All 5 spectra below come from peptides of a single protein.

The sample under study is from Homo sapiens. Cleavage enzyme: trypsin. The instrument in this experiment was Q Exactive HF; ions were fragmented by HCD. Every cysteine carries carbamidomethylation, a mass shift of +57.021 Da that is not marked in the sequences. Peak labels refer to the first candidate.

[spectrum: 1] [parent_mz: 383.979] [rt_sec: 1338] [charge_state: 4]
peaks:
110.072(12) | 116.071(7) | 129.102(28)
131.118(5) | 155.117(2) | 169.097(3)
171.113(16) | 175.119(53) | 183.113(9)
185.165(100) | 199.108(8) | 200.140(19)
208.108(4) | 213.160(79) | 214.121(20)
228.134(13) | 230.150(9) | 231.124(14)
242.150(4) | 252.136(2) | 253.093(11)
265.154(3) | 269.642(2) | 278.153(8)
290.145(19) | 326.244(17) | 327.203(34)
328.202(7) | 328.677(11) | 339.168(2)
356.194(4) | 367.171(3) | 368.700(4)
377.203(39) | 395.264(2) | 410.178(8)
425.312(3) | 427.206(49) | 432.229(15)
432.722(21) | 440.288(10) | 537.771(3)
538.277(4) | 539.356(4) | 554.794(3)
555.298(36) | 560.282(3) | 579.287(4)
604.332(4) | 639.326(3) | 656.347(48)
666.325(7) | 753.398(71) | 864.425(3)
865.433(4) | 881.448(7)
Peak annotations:
175.119  y1 +R
290.145  y2 +D
427.206  y3 +H
555.298  y4 +K
278.153  y4²⁺
656.347  y5 +T
328.677  y5²⁺
753.398  y6 +P
377.203  y6²⁺
554.794  y9²⁺ +NLQ
604.332  y10²⁺ +V
213.160  b2 +LV
326.244  b3 +I
425.312  b4 +V
539.356  b5 +N
410.178  y3-NH3
538.277  y4-NH3
269.642  y4-NH3²⁺
639.326  y5-NH3
864.425  y7-NH3
432.229  y7-H2O²⁺
432.722  y7-NH3²⁺
185.165  a2
171.113  int PT-CO
199.108  int PT
200.140  int NL-CO
228.134  int NL
230.150  int TK
242.150  int LQ
253.093  int HD
327.203  int IVN
356.194  int NLQ
440.288  int IVNL
579.287  int PTKHD
110.072  imm. H
Shortlist:
1) LVIVNLQPTKHDR, 99%

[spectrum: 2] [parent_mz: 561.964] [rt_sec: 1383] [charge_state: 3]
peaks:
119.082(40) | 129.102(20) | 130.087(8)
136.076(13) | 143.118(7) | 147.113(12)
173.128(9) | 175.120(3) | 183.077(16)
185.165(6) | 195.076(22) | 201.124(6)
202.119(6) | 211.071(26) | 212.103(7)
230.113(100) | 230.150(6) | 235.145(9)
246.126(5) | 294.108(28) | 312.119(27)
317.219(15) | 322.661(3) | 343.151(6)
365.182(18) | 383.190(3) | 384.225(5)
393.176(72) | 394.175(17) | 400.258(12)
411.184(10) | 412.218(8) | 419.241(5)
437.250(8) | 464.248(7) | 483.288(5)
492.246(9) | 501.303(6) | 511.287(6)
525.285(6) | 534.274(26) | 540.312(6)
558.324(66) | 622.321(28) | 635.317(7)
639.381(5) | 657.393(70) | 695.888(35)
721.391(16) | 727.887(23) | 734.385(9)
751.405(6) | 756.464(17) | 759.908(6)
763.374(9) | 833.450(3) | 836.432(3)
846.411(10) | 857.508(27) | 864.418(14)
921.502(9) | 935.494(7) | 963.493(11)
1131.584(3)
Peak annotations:
147.113  y1 +K
317.219  y3 +GL
622.321  y6 +GTM[Oxidation]
721.391  y7 +V
921.502  y9 +TV
727.887  y13²⁺
230.113  b2 +TQ
393.176  b3 +Y
492.246  b4 +V
763.374  b6 +RD
864.418  b7 +T
963.493  b8 +V
129.102  y1-H2O
130.087  y1-NH3
400.258  y4-CH4SO
501.303  y5-CH4SO
558.324  y6-CH4SO
657.393  y7-CH4SO
756.464  y8-CH4SO
857.508  y9-CH4SO
695.888  y13-CH4SO²⁺
212.103  b2-H2O
846.411  b7-H2O
202.119  a2
365.182  a3
464.248  a4
935.494  a8
419.241  int YVR
136.076  imm. Y
Shortlist:
1) TQYVRDTVVGTM[Oxidation]GLK, 99%

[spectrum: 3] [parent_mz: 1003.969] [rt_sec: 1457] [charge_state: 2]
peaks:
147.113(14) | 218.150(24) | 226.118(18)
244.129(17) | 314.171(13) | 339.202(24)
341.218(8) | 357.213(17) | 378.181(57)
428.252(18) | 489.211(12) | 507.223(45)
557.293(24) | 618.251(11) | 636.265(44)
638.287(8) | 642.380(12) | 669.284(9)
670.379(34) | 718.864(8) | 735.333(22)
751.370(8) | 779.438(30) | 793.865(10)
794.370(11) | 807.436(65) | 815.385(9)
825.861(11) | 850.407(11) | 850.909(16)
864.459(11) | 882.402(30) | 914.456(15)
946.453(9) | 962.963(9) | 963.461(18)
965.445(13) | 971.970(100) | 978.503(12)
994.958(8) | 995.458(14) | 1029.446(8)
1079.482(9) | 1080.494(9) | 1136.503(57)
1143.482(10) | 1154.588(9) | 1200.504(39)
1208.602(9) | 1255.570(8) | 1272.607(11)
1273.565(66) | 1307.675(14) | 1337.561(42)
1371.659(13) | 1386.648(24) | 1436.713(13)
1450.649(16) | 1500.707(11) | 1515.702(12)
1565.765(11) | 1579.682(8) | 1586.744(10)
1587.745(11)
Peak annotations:
147.113  y1 +K
218.150  y2 +A
378.181  y3 +C
507.223  y4 +E
636.265  y5 +E
735.333  y6 +V
882.402  y7 +F
1029.446  y8 +M[Oxidation]
1143.482  y9 +N
1200.504  y10 +G
1337.561  y11 +H
669.284  y11²⁺
1450.649  y12 +L
1579.682  y13 +E
825.861  y14²⁺ +A
946.453  y16²⁺ +KL
244.129  b2 +DK
357.213  b3 +L
428.252  b4 +A
557.293  b5 +E
670.379  b6 +L
807.436  b7 +H
864.459  b8 +G
978.503  b9 +N
1272.607  b11 +M[Oxidation]F
1371.659  b12 +V
1500.707  b13 +E
815.385  b14²⁺ +E
489.211  y4-H2O
618.251  y5-H2O
965.445  y8-CH4SO
1079.482  y9-CH4SO
1136.503  y10-CH4SO
1273.565  y11-CH4SO
1386.648  y12-CH4SO
793.865  y14-CH4SO²⁺
914.456  y16-CH4SO²⁺
226.118  b2-H2O
339.202  b3-H2O
1208.602  b11-CH4SO
1255.570  b11-NH3
1307.675  b12-CH4SO
1436.713  b13-CH4SO
1565.765  b14-CH4SO
642.380  a6
779.438  a7
971.970  p-CH4SO²⁺
994.958  p-H2O²⁺
995.458  p-NH3²⁺
314.171  int LAE
794.370  y14-CH4SO²⁺ isotope
1080.494  y9-CH4SO isotope
Shortlist:
1) DKLAELHGNM[Oxidation]FVEECAK, 99%

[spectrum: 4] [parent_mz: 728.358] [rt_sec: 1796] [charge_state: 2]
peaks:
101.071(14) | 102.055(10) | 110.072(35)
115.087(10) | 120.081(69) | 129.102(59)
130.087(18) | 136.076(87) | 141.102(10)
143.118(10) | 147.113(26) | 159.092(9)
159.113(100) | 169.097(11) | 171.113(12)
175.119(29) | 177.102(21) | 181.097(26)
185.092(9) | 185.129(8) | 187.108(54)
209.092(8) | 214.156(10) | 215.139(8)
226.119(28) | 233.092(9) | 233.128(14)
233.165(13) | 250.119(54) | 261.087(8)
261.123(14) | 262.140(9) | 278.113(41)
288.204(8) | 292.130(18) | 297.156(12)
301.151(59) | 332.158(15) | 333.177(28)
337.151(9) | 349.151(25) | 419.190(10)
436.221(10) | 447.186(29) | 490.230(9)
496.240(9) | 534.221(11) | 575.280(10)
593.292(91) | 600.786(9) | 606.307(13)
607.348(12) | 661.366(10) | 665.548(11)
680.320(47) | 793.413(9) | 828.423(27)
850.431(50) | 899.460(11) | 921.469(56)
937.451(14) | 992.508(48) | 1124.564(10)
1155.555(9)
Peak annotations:
147.113  y1 +K
262.140  y2 +D
333.177  y3 +A
496.240  y4 +Y
593.292  y5 +P
680.320  y6 +S
793.413  y7 +L
850.431  y8 +G
921.469  y9 +A
992.508  y10 +A
187.108  b2 +SV
301.151  b3 +N
129.102  y1-H2O
130.087  y1-NH3
575.280  y5-H2O
169.097  b2-H2O
447.186  b4-NH3
159.113  a2
143.118  int GL-CO
171.113  int GL
185.092  int SP
233.128  int PY-CO
250.119  int NY-CO
261.123  int PY
278.113  int NY
332.158  int PYA
349.151  int NYA
419.190  int SPYA
136.076  imm. Y
Shortlist:
1) SVNYAAGLSPYADK, 99%

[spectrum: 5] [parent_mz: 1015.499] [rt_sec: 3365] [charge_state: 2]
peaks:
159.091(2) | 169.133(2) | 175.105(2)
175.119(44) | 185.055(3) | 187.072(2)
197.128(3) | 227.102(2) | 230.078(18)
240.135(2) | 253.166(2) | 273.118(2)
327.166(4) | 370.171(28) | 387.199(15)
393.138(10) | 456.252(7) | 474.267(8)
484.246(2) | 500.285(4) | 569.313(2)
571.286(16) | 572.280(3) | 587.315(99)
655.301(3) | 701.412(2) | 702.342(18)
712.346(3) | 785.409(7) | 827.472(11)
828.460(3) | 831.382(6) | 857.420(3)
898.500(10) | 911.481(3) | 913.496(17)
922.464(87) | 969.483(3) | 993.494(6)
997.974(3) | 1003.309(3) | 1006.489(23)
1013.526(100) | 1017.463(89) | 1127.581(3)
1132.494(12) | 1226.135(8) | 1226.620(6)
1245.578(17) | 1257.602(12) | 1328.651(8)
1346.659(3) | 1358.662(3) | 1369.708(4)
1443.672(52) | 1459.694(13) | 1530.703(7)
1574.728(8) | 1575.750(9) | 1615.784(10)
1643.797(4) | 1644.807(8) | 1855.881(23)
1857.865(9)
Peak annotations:
175.119  y1 +R
387.199  y3 +PD
500.285  y4 +L
587.315  y5 +S
702.342  y6 +D
831.382  y7 +E
1017.463  y8 +W
1132.494  y9 +D
1245.578  y10 +L
1358.662  y11 +I
1459.694  y12 +T
1574.728  y13 +D
922.464  y15²⁺ +LR
187.072  b2 +GE
456.252  b4 +LR
571.286  b5 +D
785.409  b7 +TI
898.500  b8 +L
1013.526  b9 +D
1328.651  b11 +WE
1443.672  b12 +D
1530.703  b13 +S
1643.797  b14 +L
1855.881  b16 +PD
273.118  y2-NH3
370.171  y3-NH3
569.313  y5-H2O
857.420  y14-NH3²⁺
655.301  b6-NH3
1006.489  p-H2O²⁺
159.091  imm. W
Shortlist:
1) GELRDTILDWEDSLPDR, 99%

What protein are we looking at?
NAD-dependent protein deacylase sirtuin-6 (SIRT6, Q8N6T7).

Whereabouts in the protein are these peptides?
SVNYAAGLSPYADK (2-15), DKLAELHGNMFVEECAK (127-143), TQYVRDTVVGTMGLK (146-160), GELRDTILDWEDSLPDR (179-195), LVIVNLQPTKHDR (236-248).

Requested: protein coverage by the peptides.
Covered residues: 76/355 (21%).